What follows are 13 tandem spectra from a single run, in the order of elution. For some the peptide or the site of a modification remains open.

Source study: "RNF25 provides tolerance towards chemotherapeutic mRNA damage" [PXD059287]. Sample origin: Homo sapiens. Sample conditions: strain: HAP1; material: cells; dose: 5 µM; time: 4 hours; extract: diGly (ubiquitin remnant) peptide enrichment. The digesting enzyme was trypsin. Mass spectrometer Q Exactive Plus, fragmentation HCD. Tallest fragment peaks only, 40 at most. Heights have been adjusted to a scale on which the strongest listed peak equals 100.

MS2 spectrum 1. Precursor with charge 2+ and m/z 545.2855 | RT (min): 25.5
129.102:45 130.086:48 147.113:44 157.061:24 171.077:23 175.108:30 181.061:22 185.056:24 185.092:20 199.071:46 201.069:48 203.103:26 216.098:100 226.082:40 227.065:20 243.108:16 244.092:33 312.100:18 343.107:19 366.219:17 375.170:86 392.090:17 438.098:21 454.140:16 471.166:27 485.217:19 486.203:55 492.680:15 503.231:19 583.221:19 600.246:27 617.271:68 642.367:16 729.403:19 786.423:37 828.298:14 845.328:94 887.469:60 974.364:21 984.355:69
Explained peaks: 175.108 -> a2, 185.092 -> b2-H2O, 203.103 -> b2, 366.219 -> y3, 642.367 -> y5, 729.403 -> y6, 786.423 -> y7, 887.469 -> y8
Assignment: TTTGSYIANR[Label:13C(6)] - near certain
Modified residues: a heavy SILAC label on R10
Share of listed intensity explained: 16%
Cleavages seen: 5 of 9

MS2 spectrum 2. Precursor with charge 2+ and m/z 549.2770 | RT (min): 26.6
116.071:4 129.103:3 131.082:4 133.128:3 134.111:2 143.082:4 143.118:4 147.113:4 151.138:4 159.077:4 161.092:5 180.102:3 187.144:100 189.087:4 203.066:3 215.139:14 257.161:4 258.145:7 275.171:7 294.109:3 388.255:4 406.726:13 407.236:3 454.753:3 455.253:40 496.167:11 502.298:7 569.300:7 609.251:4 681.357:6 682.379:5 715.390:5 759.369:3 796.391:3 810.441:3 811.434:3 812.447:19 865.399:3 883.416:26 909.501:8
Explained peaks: 131.082 -> a2, 159.077 -> b2, 569.300 -> y5, 682.379 -> y6, 810.441 -> y7
Assignment: SAEQISDSVR[Label:13C(6)] - toss-up

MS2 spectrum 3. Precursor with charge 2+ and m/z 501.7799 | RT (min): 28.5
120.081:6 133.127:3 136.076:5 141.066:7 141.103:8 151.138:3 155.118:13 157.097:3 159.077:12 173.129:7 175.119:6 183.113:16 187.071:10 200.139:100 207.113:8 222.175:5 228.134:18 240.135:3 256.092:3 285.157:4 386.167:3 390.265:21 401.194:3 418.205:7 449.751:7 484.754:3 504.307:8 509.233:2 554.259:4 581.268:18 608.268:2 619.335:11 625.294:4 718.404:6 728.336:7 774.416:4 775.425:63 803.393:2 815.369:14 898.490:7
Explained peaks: 133.127 -> y1-H2O, 151.138 -> y1, 157.097 -> internal-GV, 200.139 -> a2, 222.175 -> y2, 228.134 -> b2, 240.135 -> internal-PAA, 285.157 -> b3, 386.167 -> internal-GVDN, 390.265 -> y4, 504.307 -> y5, 619.335 -> y6, 718.404 -> y7, 775.425 -> y8
Assignment: NIGVDNPAAK[Label:2H(4)] - near certain
Modified residues: a SILAC label on K10
Share of listed intensity explained: 58%
Cleavages seen: 7 of 9

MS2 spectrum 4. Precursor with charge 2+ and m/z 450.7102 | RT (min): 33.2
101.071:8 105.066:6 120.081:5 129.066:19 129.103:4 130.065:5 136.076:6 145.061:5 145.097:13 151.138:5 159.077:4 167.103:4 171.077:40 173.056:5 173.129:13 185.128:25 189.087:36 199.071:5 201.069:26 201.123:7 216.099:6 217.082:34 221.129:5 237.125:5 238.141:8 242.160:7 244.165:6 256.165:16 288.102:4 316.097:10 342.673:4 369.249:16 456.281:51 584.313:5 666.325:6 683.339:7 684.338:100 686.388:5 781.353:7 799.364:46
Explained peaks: 173.129 -> internal-SL-CO, 185.128 -> y1, 189.087 -> a2, 199.071 -> b2-H2O, 201.123 -> internal-SL, 217.082 -> b2, 256.165 -> y2, 288.102 -> internal-C[+125.0477]S-CO, 316.097 -> internal-C[+125.0477]S, 342.673 -> y5++, 369.249 -> y3, 456.281 -> y4, 666.325 -> y5-H2O, 684.338 -> y5, 781.353 -> y6-H2O, 799.364 -> y6
Assignment: TDC[+125.0477]SLAR[+10.0083] - very likely

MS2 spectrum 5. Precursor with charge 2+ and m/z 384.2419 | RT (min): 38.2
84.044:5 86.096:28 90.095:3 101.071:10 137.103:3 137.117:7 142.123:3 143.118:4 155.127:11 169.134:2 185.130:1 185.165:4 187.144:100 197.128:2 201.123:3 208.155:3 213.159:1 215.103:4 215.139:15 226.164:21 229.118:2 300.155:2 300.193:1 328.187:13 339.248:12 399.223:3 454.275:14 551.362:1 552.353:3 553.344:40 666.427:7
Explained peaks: 86.096 -> immonium L/I, 137.117 -> y1-H2O, 155.127 -> y1, 185.130 -> internal-IA, 185.165 -> internal-LV-CO, 187.144 -> a2, 197.128 -> b2-H2O, 201.123 -> internal-DI-CO, 208.155 -> y2-H2O, 213.159 -> internal-LV, 215.103 -> internal-VD, 215.139 -> b2, 226.164 -> y2, 229.118 -> internal-DI, 300.155 -> internal-DIA, 328.187 -> internal-LVD, 339.248 -> y3, 399.223 -> internal-VDIA, 454.275 -> y4, 553.344 -> y5, 666.427 -> y6
Assignment: TLVDIAK[Label:13C(6)15N(2)] - very likely
Modified residues: a heavy SILAC label on K7
Share of listed intensity explained: 89%
Cleavages seen: 6 of 6

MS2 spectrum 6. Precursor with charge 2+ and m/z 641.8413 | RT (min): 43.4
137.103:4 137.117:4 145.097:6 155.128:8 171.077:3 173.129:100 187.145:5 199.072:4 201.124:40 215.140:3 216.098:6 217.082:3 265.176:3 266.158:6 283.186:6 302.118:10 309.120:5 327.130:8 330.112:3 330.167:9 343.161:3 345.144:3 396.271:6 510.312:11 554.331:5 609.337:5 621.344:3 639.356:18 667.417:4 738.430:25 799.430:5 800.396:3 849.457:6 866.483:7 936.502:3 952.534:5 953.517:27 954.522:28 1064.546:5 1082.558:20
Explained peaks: 137.117 -> y1-H2O, 155.128 -> y1, 173.129 -> a2, 199.072 -> internal-ES-H2O, 201.124 -> b2, 216.098 -> internal-SQ, 217.082 -> internal-ES, 265.176 -> y2-H2O, 266.158 -> y2-NH3, 283.186 -> y2, 327.130 -> internal-ESQ-H2O, 330.167 -> b3, 343.161 -> internal-VEN, 345.144 -> internal-ESQ, 396.271 -> y3, 510.312 -> y4, 621.344 -> y5-H2O, 639.356 -> y5, 738.430 -> y6, 849.457 -> y7-NH3, 866.483 -> y7, 953.517 -> y8, 954.522 -> y8 isotope, 1064.546 -> y9-H2O, 1082.558 -> y9
Assignment: SLESQVENLQK[Label:13C(6)15N(2)] - near certain
Modified residues: a heavy SILAC label on K11
Share of listed intensity explained: 84%
Cleavages seen: 9 of 10

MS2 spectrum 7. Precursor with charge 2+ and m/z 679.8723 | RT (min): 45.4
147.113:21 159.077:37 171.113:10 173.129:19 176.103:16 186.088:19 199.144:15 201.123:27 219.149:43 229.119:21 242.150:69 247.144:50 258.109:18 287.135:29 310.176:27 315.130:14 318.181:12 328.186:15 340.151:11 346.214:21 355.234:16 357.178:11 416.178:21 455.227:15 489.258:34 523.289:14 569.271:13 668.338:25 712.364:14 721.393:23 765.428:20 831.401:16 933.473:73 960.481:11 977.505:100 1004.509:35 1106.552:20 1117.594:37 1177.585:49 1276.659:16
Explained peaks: 242.150 -> b2, 355.234 -> b3, 721.393 -> y7, 933.473 -> y9, 1004.509 -> y10, 1117.594 -> y11
Assignment: IQIAPDSGGLPER[Label:13C(6)] - very likely
Modified residues: a heavy SILAC label on R13
Share of listed intensity explained: 24%
Cleavages seen: 4 of 12

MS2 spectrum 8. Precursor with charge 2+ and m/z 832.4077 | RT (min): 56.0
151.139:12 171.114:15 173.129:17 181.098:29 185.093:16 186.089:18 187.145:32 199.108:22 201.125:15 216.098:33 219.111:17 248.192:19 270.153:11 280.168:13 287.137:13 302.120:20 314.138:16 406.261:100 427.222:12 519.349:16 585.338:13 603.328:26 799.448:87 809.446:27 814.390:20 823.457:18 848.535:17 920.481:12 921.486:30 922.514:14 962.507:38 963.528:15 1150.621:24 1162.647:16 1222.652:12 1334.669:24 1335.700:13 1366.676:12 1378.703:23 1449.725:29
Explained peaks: 270.153 -> y2, 603.328 -> y5, 799.448 -> y7, 962.507 -> y8, 1334.669 -> y12
Assignment: GSGQGDSLYPVGYLDK[Label:13C(6)15N(2)] - very likely
Modified residues: a heavy SILAC label on K16
Share of listed intensity explained: 20%
Cleavages seen: 5 of 15

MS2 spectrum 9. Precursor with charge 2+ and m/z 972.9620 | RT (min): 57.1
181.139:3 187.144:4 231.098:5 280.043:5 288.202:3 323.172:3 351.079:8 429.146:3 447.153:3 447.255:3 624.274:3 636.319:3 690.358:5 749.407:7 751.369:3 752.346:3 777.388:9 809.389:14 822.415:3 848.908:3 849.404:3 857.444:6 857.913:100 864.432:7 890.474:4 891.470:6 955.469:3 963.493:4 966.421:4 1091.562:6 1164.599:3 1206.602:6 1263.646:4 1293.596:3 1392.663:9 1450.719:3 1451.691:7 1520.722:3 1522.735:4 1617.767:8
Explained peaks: 181.139 -> y1, 231.098 -> b2, 323.172 -> internal-PPQ, 636.319 -> y4, 749.407 -> y5, 752.346 -> y12-NH3++, 809.389 -> y13++, 848.908 -> y14-H2O++, 849.404 -> y14-NH3++, 857.913 -> y14++, 864.432 -> y6, 963.493 -> y7, 1091.562 -> y8, 1206.602 -> y9, 1392.663 -> y11, 1520.722 -> y12, 1617.767 -> y13
Assignment: TEPPQGEDQVDIC[+125.0477]NLR[+6.0201] - very likely

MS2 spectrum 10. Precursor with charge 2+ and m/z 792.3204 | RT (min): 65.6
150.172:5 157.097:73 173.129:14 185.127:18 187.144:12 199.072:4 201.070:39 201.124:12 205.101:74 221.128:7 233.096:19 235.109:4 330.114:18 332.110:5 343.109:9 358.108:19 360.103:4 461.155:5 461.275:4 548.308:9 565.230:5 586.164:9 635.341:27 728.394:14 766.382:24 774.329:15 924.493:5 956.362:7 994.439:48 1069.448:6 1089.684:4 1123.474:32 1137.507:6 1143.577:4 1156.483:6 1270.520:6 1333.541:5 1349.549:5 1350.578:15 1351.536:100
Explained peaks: 185.127 -> y1, 205.101 -> a2, 233.096 -> b2, 330.114 -> internal-C[+125.0477]E-CO, 332.110 -> internal-MC[+125.0477]-CO, 358.108 -> internal-C[+125.0477]E, 360.103 -> internal-MC[+125.0477], 461.155 -> b3, 461.275 -> y3, 548.308 -> y4, 586.164 -> internal-C[+125.0477]EC[+125.0477], 635.341 -> y5, 766.382 -> y6, 994.439 -> y7, 1123.474 -> y8, 1351.536 -> y9
Assignment: TMC[+125.0477]EC[+125.0477]MSSYLR[+10.0083] - very likely

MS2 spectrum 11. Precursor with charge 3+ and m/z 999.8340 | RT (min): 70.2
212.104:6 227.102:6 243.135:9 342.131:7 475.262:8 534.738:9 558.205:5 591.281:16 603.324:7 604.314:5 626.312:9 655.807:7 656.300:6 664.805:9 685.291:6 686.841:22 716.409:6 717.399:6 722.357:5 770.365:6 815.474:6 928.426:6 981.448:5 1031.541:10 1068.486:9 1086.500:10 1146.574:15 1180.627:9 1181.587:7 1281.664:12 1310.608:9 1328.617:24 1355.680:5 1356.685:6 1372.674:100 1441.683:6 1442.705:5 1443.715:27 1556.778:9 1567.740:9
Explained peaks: 227.102 -> internal-PE, 243.135 -> internal-LE, 342.131 -> internal-PED, 475.262 -> y4, 558.205 -> internal-PEDSQ[Deamidated], 603.324 -> y5, 626.312 -> internal-PQASLE, 685.291 -> b10-H2O, 686.841 -> y12++, 716.409 -> y6, 722.357 -> y13++, 815.474 -> y7, 928.426 -> b12, 981.448 -> b13-H2O, 1031.541 -> y9, 1068.486 -> b14-H2O, 1086.500 -> b14, 1146.574 -> y10, 1310.608 -> b16-H2O, 1328.617 -> b16, 1372.674 -> y12, 1441.683 -> b17, 1443.715 -> y13, 1556.778 -> y14
Assignment: GGAGTGGTGSPQASLEILAPEDSQ[Deamidated]VLQQATR - very likely
Modified residues: deamidation on Q24
Share of listed intensity explained: 73%
Cleavages seen: 12 of 30

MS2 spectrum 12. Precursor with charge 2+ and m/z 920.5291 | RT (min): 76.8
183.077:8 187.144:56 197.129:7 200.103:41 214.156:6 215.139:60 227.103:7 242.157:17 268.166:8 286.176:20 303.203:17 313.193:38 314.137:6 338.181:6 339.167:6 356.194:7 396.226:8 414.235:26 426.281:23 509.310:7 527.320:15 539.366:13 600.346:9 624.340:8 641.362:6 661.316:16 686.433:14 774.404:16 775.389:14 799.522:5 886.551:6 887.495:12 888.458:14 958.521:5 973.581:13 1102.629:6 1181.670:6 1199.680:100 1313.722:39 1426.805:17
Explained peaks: 187.144 -> a2, 197.129 -> b2-H2O, 200.103 -> internal-AQ, 215.139 -> b2, 227.103 -> internal-PE, 242.157 -> y2, 268.166 -> b3-H2O, 286.176 -> b3, 313.193 -> y3, 314.137 -> internal-PES, 356.194 -> internal-QLN, 396.226 -> b4-H2O, 414.235 -> b4, 426.281 -> y4, 509.310 -> b5-H2O, 527.320 -> b5, 539.366 -> y5, 600.346 -> y11++, 624.340 -> b6-NH3, 641.362 -> b6, 661.316 -> internal-PESSLF, 686.433 -> y6, 799.522 -> y7, 886.551 -> y8, 973.581 -> y9, 1102.629 -> y10, 1181.670 -> y11-H2O, 1199.680 -> y11, 1313.722 -> y12, 1426.805 -> y13
Assignment: TLAQLNPESSLFIIASK[Label:13C(6)15N(2)] - very likely
Modified residues: a heavy SILAC label on K17
Share of listed intensity explained: 85%
Cleavages seen: 14 of 16

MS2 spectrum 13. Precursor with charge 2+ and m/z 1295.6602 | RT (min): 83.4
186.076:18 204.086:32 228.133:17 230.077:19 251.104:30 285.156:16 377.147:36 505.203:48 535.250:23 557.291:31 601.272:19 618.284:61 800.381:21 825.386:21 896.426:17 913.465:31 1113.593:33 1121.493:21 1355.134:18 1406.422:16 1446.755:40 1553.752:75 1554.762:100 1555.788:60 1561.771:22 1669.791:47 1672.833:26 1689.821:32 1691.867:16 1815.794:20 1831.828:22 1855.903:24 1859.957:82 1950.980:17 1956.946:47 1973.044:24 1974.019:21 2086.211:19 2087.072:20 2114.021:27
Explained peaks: 230.077 -> b2, 377.147 -> b3, 505.203 -> b4, 557.291 -> y5, 601.272 -> b5-NH3, 618.284 -> b5, 800.381 -> y7, 896.426 -> y8-NH3, 913.465 -> y8, 1113.593 -> y10, 1446.755 -> y13, 1561.771 -> y14, 1672.833 -> y15-NH3, 1689.821 -> y15, 1859.957 -> y17, 1973.044 -> y18
Assignment: NDFQLIGIQDGYLSLLQDSGEVR[Label:13C(6)15N(4)] - near certain
Modified residues: a heavy SILAC label on R23
Share of listed intensity explained: 43%
Cleavages seen: 12 of 22